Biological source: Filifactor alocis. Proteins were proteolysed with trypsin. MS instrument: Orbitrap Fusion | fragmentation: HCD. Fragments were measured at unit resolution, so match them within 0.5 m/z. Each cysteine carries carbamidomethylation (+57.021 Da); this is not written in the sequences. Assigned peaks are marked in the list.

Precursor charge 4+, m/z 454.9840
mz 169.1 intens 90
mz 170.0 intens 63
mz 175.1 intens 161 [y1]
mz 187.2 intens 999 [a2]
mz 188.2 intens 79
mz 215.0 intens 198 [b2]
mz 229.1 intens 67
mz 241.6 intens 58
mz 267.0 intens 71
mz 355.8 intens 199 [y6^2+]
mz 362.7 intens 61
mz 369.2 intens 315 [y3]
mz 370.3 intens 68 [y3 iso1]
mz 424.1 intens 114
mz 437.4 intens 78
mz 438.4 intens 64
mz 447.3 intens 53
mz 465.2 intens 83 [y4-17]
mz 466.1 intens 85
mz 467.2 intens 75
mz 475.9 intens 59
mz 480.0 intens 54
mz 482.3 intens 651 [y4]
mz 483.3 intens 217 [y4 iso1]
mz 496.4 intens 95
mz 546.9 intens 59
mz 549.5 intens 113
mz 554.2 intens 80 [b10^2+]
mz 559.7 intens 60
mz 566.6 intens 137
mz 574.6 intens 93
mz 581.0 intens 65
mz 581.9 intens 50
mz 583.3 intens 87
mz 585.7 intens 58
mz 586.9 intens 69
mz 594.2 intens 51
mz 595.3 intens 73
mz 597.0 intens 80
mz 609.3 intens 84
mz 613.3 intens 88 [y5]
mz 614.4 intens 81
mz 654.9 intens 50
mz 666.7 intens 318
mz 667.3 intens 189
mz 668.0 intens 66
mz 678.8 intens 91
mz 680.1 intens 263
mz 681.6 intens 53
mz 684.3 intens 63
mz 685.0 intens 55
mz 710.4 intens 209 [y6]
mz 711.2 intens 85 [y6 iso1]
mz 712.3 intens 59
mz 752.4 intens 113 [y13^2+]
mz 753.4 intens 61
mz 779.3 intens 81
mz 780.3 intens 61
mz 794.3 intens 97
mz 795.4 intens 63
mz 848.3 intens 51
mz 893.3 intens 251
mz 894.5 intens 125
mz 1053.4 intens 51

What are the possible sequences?
- DVVNSLHEVNPMLGHR (0.99)